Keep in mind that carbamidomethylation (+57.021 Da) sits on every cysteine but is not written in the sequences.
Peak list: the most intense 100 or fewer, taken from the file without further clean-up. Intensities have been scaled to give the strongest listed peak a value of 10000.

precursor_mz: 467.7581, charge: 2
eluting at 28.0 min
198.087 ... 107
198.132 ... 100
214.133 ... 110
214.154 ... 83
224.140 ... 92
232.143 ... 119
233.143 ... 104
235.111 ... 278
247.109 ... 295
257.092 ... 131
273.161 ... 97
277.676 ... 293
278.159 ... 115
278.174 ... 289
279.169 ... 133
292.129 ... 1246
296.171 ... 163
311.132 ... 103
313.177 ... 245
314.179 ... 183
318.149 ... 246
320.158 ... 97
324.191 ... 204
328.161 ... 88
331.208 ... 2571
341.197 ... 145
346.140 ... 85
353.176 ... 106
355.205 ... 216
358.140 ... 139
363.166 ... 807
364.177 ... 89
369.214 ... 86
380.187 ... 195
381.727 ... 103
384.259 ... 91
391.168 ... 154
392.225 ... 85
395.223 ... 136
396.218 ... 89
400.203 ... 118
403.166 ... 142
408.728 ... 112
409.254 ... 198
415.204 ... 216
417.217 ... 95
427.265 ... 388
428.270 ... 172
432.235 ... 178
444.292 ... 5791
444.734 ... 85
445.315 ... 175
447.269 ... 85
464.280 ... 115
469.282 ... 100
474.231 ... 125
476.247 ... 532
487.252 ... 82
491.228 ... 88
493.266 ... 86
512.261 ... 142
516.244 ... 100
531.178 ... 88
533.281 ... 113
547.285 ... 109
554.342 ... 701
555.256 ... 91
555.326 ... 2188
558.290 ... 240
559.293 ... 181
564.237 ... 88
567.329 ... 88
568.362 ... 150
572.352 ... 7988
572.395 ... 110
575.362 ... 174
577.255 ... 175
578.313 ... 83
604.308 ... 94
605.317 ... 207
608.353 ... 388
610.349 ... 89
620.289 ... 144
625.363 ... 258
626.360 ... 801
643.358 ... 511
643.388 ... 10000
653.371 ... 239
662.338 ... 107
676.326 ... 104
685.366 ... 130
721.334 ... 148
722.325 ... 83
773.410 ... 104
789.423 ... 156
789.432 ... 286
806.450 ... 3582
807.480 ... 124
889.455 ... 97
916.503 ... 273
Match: GAYAQLVGR 0.99
Modifications: none | Elemental formula: C41H67N13O12 | Bond coverage: 6 of 8 | Protein match: Large ribosomal subunit protein uL2 (rplB, B8H4D7) | Residues: 159-167 | Observed mass: 933.502 Da | Peptide ends: one end was not made by the enzyme | Residues the ladder does not order: G1-A2, G8-R9
Interpreted peaks:
232.143 → y2
292.129 → b3
331.208 → y3
363.166 → b4
427.265 → y4-NH3
428.270 → y4-NH3 iso1
444.292 → y4
476.247 → YAQL internal
491.228 → b5
555.326 → y5-NH3
572.352 → y5
604.308 → b6
626.360 → y6-NH3
643.388 → y6
685.366 → b7-H2O
789.423 → y7-NH3
806.450 → y7

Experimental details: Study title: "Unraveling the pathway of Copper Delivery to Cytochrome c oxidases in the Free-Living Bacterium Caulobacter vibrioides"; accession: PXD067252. The sample derives from Caulobacter vibrioides NA1000. Sample conditions: strain: NA1000; material: whole cells. The digest was prepared with trypsin. The spectra were recorded on timsTOF Pro.